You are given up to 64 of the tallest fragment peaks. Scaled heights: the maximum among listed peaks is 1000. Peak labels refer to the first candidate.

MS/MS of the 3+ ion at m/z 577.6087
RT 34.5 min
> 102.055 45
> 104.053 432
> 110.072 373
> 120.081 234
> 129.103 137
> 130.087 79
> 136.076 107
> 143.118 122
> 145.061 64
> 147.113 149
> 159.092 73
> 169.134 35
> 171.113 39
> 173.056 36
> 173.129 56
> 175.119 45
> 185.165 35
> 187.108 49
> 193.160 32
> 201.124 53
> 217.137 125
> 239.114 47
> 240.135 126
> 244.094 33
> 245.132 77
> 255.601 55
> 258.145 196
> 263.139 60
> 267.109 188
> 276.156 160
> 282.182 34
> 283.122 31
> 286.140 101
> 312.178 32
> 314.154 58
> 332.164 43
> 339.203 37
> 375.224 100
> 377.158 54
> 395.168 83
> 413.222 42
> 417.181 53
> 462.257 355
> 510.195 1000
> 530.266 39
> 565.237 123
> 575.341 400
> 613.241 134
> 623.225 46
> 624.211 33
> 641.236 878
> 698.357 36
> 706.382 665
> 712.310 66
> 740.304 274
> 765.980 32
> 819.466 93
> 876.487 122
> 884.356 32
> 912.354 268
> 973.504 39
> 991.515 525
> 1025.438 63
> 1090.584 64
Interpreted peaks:
m/z 510.195: b4
m/z 641.236: b5
m/z 706.382: y6
m/z 991.515: y9
m/z 104.053: immonium M
m/z 575.341: y5
m/z 110.072: immonium H
m/z 462.257: y4
m/z 740.304: b6
m/z 912.354: b8
m/z 258.145: y2-H2O
m/z 267.109: b2
m/z 276.156: y2
m/z 147.113: y1
m/z 129.103: y1-H2O
m/z 613.241: a5
m/z 217.137: internal-IM-CO
m/z 143.118: internal-GI-CO
m/z 876.487: y8
m/z 286.140: internal-N(deam)GI
m/z 375.224: y3
m/z 819.466: y7
m/z 395.168: b3
m/z 130.087: y1-NH3
m/z 245.132: internal-IM
m/z 712.310: a6
m/z 145.061: internal-N(deam)G-CO
m/z 1090.584: y10
m/z 1025.438: b9
m/z 314.154: internal-MLS-H2O
m/z 173.129: internal-LS-CO
m/z 255.601: b4^2
m/z 377.158: b3-H2O
m/z 201.124: internal-LS
m/z 417.181: internal-N(deam)GIM
m/z 187.108: internal-SV
m/z 239.114: a2
m/z 623.225: b5-H2O
m/z 102.055: immonium E
m/z 332.164: internal-MLS
m/z 973.504: y9-H2O
m/z 171.113: internal-GI
m/z 173.056: internal-N(deam)G
m/z 244.094: internal-QD
m/z 624.211: b5-NH3
m/z 884.356: a8
Peptide call: HEQDMVN(deam)GIMLSVEK
Assignment confidence: near certain, 99%
Molecular formula: C72H119N19O26S2
Calculated monoisotopic mass: 1729.8015 Da
Precursor error: +1.6 ppm
Explained intensity: 88%
From protein: Apolipoprotein B-100 (APOB, P04114)
Precursor neutral mass: 1729.804 Da
Order not shown by the fragments: H1-E2

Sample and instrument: Taxonomy: Homo sapiens. Proteins were digested with trypsin. Fragmentation mode: HCD.